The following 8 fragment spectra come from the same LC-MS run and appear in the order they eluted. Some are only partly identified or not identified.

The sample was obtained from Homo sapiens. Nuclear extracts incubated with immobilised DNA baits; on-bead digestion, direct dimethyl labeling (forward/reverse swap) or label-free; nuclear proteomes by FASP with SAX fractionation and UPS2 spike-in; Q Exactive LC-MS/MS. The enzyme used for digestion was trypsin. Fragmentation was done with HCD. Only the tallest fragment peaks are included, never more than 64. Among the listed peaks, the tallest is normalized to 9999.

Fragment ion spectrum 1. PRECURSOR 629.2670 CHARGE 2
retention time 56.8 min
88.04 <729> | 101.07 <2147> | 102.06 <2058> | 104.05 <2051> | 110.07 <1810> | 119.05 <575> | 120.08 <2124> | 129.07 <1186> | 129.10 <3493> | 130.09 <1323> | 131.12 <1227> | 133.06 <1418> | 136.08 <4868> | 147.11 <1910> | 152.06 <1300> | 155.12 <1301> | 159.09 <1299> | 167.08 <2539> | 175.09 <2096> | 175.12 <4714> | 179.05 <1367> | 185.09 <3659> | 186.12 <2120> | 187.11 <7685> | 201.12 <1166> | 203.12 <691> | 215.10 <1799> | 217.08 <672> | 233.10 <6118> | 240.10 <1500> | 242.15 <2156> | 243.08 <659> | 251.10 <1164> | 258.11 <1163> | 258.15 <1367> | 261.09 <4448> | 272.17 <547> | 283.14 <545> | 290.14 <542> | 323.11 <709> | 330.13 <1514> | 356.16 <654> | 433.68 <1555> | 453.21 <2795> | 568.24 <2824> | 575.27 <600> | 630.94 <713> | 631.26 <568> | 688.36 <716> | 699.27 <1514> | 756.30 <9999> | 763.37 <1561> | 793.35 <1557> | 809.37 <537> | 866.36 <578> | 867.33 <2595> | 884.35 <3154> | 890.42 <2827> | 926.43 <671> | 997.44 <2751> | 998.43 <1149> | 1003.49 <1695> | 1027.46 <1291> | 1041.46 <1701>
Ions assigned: 175.12 (y1) | 290.14 (y2) | 453.21 (y3) | 568.24 (y4) | 699.27 (y5) | 756.30 (y6) | 884.35 (y7) | 997.44 (y8) | 261.09 (b2) | 867.33 (y7-NH3) | 433.68 (y7-H2O^2+) | 243.08 (b2-H2O) | 356.16 (b3-H2O) | 102.06 (a1) | 233.10 (a2) | 242.15 (internal LQ) | 88.04 (Imm-D) | 101.07 (Imm-Q) | 104.05 (Imm-M) | 136.08 (Imm-Y)
Likeliest peptide: EMLQGMDYDR
Estimated probability: 99%
Intensity explained: 46%
Species: Homo sapiens

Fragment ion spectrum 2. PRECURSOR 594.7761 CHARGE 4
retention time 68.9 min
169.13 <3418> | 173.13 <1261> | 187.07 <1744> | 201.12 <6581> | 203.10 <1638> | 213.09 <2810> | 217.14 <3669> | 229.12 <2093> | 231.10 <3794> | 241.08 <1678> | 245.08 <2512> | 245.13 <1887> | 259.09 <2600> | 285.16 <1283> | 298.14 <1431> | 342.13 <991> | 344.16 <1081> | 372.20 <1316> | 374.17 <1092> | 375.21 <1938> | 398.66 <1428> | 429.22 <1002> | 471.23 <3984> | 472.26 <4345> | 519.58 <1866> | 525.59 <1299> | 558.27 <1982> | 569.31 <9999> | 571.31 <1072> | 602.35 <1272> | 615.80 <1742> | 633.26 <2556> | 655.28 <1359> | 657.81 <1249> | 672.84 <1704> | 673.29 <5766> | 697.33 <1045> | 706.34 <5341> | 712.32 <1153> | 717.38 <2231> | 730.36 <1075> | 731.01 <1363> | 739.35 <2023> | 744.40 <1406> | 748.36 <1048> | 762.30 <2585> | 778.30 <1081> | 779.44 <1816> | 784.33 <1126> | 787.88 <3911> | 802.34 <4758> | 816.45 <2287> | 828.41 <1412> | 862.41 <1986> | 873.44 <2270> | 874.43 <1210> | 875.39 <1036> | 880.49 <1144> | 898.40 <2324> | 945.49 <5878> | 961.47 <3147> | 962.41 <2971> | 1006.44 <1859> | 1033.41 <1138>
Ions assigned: 375.21 (y3) | 472.26 (y4) | 569.31 (y5) | 285.16 (y5^2+) | 779.44 (y7) | 880.49 (y8) | 739.35 (y13^2+) | 787.88 (y14^2+) | 525.59 (y14^3+) | 372.20 (b3) | 429.22 (b4) | 558.27 (b5) | 673.29 (b6) | 802.34 (b7) | 672.84 (y12-H2O^2+) | 730.36 (y13-H2O^2+) | 655.28 (b6-H2O) | 784.33 (b7-H2O) | 342.13 (internal DEP)
Likeliest peptide: KGWGEDEPDEESHTPLPPPMK
Estimated probability: 99%
Intensity explained: 33%
Species: Homo sapiens

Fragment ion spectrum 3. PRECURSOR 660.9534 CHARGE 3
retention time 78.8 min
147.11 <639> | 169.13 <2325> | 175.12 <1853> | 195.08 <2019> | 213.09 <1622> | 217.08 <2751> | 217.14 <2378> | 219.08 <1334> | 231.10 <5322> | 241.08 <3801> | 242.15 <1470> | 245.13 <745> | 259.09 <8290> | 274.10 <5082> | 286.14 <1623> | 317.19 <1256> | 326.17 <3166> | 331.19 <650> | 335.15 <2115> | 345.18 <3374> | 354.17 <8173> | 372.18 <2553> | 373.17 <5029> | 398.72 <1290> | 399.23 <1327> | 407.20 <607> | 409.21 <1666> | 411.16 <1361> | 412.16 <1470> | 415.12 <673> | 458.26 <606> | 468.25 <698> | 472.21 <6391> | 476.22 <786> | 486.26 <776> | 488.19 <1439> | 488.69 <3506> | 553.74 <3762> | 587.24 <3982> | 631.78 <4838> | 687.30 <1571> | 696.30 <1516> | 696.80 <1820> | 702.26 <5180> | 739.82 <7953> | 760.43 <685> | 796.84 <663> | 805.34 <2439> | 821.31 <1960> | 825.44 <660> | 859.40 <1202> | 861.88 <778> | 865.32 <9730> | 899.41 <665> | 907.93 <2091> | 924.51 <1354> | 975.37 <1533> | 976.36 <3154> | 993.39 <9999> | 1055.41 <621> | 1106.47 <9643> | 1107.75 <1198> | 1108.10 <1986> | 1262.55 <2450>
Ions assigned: 175.12 (y1) | 335.15 (y2) | 472.21 (y3) | 587.24 (y4) | 702.26 (y5) | 865.32 (y6) | 993.39 (y7) | 1106.47 (y8) | 553.74 (y8^2+) | 1262.55 (y10) | 631.78 (y10^2+) | 696.30 (y11^2+) | 739.82 (y12^2+) | 805.34 (y13^2+) | 861.88 (y14^2+) | 259.09 (b2) | 372.18 (b3) | 975.37 (y7-H2O) | 976.36 (y7-NH3) | 488.19 (y7-H2O^2+) | 488.69 (y7-NH3^2+) | 687.30 (y11-H2O^2+) | 241.08 (b2-H2O) | 354.17 (b3-H2O) | 231.10 (a2) | 217.08 (internal SE) | 217.14 (internal LM-CO) | 219.08 (internal MS) | 242.15 (internal IQ) | 245.13 (internal LM) | 274.10 (internal SEG) | 286.14 (internal EGV) | 373.17 (internal SEGV) | 399.23 (internal EGVI) | 696.80 (y11^2+ 13C)
Likeliest peptide: EELMSEGVIQYDDHC(+57.02)R
Estimated probability: 99%
Intensity explained: 78%
Species: Homo sapiens

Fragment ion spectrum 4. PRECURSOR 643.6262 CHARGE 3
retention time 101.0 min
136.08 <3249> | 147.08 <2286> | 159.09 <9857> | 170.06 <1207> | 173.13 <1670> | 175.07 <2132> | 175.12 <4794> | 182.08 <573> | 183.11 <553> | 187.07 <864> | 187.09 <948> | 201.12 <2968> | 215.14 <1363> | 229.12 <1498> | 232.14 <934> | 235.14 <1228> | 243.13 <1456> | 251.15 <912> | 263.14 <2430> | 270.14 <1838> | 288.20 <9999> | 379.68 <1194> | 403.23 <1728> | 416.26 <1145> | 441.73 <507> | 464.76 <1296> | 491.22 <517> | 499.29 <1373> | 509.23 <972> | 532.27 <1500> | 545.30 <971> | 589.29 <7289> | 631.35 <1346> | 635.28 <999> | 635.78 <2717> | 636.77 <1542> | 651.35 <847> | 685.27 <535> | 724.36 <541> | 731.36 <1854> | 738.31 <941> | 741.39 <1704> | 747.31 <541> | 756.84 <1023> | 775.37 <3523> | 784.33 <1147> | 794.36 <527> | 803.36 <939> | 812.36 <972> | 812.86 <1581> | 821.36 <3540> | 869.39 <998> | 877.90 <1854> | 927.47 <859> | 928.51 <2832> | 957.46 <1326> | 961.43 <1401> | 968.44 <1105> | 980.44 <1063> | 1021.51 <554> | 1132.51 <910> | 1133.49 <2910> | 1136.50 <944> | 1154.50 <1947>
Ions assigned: 175.12 (y1) | 288.20 (y2) | 403.23 (y3) | 532.27 (y4) | 589.29 (y5) | 775.37 (y6) | 961.43 (y8) | 1133.49 (y10) | 635.78 (y11^2+) | 756.84 (y13^2+) | 821.36 (y14^2+) | 877.90 (y15^2+) | 175.07 (b2) | 968.44 (b9) | 1154.50 (b11) | 379.68 (y6-NH3^2+) | 812.36 (y14-H2O^2+) | 869.39 (y15-NH3^2+) | 270.14 (b3-H2O) | 1136.50 (b11-H2O) | 147.08 (a2) | 173.13 (internal SL-CO) | 183.11 (internal SL-H2O) | 187.07 (internal DA) | 201.12 (internal SL) | 215.14 (internal LE-CO) | 229.12 (internal DL) | 243.13 (internal LE) | 251.15 (internal LH) | 509.23 (internal EELH) | 159.09 (Imm-W) | 812.86 (y14-H2O^2+ 13C)
Likeliest peptide: SSLEELHGDAN(+0.98)WGEDLR
Estimated probability: 99%
Intensity explained: 68%
Species: Homo sapiens

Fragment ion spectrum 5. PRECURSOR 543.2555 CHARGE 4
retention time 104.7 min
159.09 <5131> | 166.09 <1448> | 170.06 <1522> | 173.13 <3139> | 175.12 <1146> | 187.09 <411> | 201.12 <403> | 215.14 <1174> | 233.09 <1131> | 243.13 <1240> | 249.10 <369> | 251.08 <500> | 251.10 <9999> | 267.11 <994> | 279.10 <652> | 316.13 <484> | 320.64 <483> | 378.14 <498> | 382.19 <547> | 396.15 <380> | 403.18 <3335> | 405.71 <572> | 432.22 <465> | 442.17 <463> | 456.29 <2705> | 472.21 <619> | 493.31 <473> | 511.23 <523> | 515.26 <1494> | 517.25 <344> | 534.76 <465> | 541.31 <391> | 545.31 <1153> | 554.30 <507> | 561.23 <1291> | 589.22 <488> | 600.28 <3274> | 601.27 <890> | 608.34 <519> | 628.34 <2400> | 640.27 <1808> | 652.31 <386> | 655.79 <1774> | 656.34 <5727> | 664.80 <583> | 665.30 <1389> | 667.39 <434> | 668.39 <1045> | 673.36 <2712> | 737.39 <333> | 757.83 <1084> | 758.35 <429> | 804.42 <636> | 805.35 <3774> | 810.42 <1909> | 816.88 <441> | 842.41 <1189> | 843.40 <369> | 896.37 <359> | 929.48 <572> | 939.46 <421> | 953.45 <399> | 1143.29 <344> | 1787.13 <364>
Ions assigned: 175.12 (y1) | 432.22 (y3) | 545.31 (y4) | 673.36 (y5) | 810.42 (y6) | 405.71 (y6^2+) | 939.46 (y7) | 534.76 (y8^2+) | 600.28 (y9^2+) | 664.80 (y10^2+) | 757.83 (y11^2+) | 472.21 (b4) | 656.34 (b6) | 842.41 (b7) | 655.79 (y10-H2O^2+) | 953.45 (b8-H2O) | 628.34 (a6) | 378.14 (internal EEH-H2O) | 396.15 (internal EEH) | 159.09 (Imm-W)
Likeliest peptide: DREAALWEMEEHQLQER
Estimated probability: 99%
Intensity explained: 39%
Species: Homo sapiens

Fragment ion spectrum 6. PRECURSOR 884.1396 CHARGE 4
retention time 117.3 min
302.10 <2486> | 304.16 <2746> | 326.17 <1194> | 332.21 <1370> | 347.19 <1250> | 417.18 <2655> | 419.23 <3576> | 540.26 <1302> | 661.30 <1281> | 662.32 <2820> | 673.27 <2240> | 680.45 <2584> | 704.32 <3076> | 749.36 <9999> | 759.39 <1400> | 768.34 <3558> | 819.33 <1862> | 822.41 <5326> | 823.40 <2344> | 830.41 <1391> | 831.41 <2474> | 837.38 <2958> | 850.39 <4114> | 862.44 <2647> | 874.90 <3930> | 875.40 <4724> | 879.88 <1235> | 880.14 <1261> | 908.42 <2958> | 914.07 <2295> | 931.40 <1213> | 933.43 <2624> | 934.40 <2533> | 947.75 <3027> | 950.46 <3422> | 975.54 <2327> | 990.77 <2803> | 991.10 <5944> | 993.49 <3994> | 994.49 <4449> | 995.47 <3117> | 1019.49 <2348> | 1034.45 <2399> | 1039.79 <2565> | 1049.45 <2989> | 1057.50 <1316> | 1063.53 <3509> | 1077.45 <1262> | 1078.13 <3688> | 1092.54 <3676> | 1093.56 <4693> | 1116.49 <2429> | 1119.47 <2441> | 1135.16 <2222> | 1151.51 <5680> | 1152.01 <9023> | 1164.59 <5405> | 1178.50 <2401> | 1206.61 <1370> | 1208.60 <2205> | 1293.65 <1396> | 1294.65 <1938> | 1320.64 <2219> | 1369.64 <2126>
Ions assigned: 304.16 (y2) | 704.32 (y6) | 1049.45 (y9) | 934.40 (y17^2+) | 1034.45 (y19^2+) | 1151.51 (y21^2+) | 914.07 (y25^3+) | 947.75 (y26^3+) | 990.77 (y27^3+) | 1039.79 (y28^3+) | 1078.13 (y29^3+) | 417.18 (b4) | 1119.47 (b10) | 1077.45 (b30^3+) | 768.34 (b14-H2O^2+) | 879.88 (precursor-NH3^4+) | 302.10 (internal GDE) | 880.14 (precursor-NH3^4+ 13C) | 991.10 (y27^3+ 13C) | 1152.01 (y21^2+ 13C)
Likeliest peptide: MGIDFETGMHIPHSLAGDEATHHTEDAAEEER
Estimated probability: 90%
Intensity explained: 34%
Species: Homo sapiens

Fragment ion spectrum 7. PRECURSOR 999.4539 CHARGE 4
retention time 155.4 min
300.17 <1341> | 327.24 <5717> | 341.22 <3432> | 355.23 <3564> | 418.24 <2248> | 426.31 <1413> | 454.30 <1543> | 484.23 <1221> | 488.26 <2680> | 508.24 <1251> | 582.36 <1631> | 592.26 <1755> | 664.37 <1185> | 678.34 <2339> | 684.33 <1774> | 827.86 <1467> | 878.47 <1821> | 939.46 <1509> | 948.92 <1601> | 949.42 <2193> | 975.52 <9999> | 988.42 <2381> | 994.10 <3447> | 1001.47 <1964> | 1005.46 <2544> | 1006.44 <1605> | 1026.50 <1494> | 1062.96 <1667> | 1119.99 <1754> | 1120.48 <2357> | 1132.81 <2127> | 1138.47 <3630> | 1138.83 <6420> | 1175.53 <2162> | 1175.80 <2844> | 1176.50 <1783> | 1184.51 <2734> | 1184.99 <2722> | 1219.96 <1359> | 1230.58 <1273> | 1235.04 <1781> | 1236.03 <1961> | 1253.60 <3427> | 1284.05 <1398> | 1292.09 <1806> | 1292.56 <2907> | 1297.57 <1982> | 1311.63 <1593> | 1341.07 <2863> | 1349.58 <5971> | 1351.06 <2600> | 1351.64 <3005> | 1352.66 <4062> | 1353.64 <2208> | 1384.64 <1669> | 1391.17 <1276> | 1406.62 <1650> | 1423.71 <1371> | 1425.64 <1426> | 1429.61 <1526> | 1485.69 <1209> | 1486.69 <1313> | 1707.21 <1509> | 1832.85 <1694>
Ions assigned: 508.24 (y4) | 678.34 (y6) | 878.47 (y8) | 975.52 (y9) | 488.26 (y9^2+) | 1253.60 (y11) | 1384.64 (y12) | 1485.69 (y13) | 1707.21 (y31^2+) | 1138.47 (y31^3+) | 355.23 (b4) | 454.30 (b5) | 582.36 (b6) | 684.33 (y12-NH3^2+) | 1297.57 (b25-NH3^2+) | 327.24 (a4) | 426.31 (a5) | 341.22 (internal IVQ) | 1486.69 (y13 13C)
Likeliest peptide: LAGIVQPN(+0.98)DGQC(+57.02)HVGSDNHYSASTTMDYPSLGLMTEK
Estimated probability: 35%
Runners-up: LAGIVQPNDGQC(+57.02)HVGSDN(+0.98)HYSASTTMDYPSLGLMTEK [35%]; LAGIVQPNDGQ(+0.98)C(+57.02)HVGSDNHYSASTTMDYPSLGLMTEK [15%]
Species: Homo sapiens

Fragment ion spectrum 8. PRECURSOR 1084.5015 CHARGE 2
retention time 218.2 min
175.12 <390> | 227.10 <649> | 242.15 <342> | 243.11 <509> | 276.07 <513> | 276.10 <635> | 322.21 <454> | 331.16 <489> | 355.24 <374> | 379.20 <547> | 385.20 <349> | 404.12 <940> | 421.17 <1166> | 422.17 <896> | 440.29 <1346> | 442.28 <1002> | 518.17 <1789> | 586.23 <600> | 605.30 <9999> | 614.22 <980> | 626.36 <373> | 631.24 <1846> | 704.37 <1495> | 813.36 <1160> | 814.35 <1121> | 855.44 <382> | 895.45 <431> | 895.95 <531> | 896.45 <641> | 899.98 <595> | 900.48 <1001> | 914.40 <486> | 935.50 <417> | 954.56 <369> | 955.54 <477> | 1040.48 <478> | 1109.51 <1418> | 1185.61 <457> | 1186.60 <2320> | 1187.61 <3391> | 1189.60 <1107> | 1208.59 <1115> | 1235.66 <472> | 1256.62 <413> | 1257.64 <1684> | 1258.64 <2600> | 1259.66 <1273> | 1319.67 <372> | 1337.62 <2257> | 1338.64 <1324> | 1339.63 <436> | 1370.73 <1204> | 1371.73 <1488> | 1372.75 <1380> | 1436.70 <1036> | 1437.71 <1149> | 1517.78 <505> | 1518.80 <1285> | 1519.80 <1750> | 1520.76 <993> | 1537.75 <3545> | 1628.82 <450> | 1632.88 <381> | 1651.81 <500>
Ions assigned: 379.20 (y3) | 605.30 (y5) | 704.37 (y6) | 1109.51 (y9) | 1208.59 (y10) | 1337.62 (y11) | 1436.70 (y12) | 1537.75 (y13) | 276.07 (b2) | 404.12 (b3) | 518.17 (b4) | 631.24 (b5) | 614.22 (b5-NH3) | 813.36 (b7-H2O) | 814.35 (b7-NH3) | 227.10 (internal PE) | 243.11 (internal QN) | 1437.71 (y12 13C)
Likeliest peptide: N(+0.98)C(+57.02)QNITVEVEEFVPEMTK
Estimated probability: 98%
Intensity explained: 44%
Species: Homo sapiens